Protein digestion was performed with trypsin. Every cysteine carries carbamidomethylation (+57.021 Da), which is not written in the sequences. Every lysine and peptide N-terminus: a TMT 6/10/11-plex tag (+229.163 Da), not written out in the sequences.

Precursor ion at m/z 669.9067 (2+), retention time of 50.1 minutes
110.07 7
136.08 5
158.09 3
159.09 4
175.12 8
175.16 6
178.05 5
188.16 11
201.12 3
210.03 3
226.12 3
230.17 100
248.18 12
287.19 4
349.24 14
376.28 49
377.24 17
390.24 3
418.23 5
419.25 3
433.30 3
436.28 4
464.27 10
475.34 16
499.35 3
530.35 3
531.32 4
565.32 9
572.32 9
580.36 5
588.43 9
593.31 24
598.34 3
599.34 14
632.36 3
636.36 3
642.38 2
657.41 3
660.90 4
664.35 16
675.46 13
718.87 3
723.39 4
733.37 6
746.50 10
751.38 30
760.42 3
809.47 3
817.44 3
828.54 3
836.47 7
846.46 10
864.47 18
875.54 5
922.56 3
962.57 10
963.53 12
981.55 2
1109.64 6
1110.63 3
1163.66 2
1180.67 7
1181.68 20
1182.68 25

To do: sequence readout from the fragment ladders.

A precursor at m/z 669.9067 with charge 2+ means a neutral mass of 1337.799 Da.

y fragments, read from the C-terminus, starting with one water and one proton (19.018):
y1 376.28: +357.26 = K(+229.16)
y2 475.34: +99.06 = V
y3 588.43: +113.09 = L/I
y4 675.46: +87.03 = S
y5 746.50: +71.04 = A
y6 875.54: +129.04 = E
y7 962.57: +87.03 = S
Gap between the last y ion and the whole peptide (MH+): 376.24 = F with the terminal +229.16

The b series is read from the N-terminus and starts from a proton (1.007):
b1 377.24: +376.23 = F with the terminal +229.16
b2 464.27: +87.03 = S
b3 593.31: +129.04 = E
b4 664.35: +71.04 = A
b5 751.38: +87.03 = S
b6 864.47: +113.09 = L/I
b7 963.53: +99.06 = V
Delta (MH+ - H2O - last b): 357.27 = K(+229.16)

Answer: the peptide is FSEASLVK, with calculated mass 1337.796 Da. Telling L from I takes more than these masses.

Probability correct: 99%
Interpreted peaks: 376.28 y1 +K; 475.34 y2 +V; 588.43 y3 +L; 675.46 y4 +S; 746.50 y5 +A; 875.54 y6 +E; 962.57 y7 +S; 377.24 b1 +F; 464.27 b2 +S; 593.31 b3 +E; 664.35 b4 +A; 751.38 b5 +S; 864.47 b6 +L; 963.53 b7 +V; 733.37 b5-H2O; 846.46 b6-H2O; 349.24 a1; 436.28 a2; 565.32 a3; 636.36 a4; 723.39 a5; 836.47 a6; 660.90 parent-H2O++; 201.12 internal SL; 230.17 tag ion
Probably co-isolated: GMLTQGFK, 2+, precursor 670.39. Ions: 418.23 b2; 531.32 b3; 580.36 y3; 632.36 b4; 760.42 b5; 809.47 y5; 817.44 b6; 922.56 y6